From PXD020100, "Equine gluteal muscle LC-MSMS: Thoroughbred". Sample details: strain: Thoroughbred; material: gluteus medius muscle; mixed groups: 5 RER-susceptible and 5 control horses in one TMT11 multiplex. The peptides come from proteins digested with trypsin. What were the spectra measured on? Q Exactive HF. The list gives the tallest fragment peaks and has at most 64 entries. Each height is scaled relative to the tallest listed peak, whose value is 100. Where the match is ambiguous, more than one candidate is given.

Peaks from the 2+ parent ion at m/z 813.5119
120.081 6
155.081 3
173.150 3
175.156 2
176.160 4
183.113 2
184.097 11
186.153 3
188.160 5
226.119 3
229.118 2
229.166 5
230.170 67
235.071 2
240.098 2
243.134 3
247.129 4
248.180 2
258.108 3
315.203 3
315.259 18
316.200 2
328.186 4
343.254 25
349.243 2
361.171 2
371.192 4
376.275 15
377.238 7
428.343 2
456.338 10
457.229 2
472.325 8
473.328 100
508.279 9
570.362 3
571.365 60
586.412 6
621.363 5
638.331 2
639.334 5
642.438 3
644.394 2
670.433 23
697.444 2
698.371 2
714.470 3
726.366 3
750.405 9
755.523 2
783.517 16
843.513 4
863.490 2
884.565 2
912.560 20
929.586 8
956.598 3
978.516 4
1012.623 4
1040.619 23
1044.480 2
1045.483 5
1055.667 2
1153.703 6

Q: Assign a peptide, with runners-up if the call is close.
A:
#1 (+229.16)-ILDVLEQIPK(+229.16)	99%

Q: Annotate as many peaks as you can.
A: 229.118 -> internal-LD; 230.170 -> whole tag; 240.098 -> internal-EQ-H2O; 243.134 -> internal-LE; 258.108 -> internal-EQ; 315.259 -> a1; 328.186 -> internal-LDV; 343.254 -> b1; 371.192 -> internal-LEQ; 376.275 -> y1; 428.343 -> a2; 456.338 -> b2; 457.229 -> internal-DVLE; 473.328 -> y2; 571.365 -> b3; 586.412 -> y3; 642.438 -> a4; 670.433 -> b4; 697.444 -> y4-NH3; 714.470 -> y4; 755.523 -> a5; 783.517 -> b5; 843.513 -> y5; 884.565 -> a6; 912.560 -> b6; 956.598 -> y6; 1012.623 -> a7; 1040.619 -> b7; 1055.667 -> y7; 1153.703 -> b8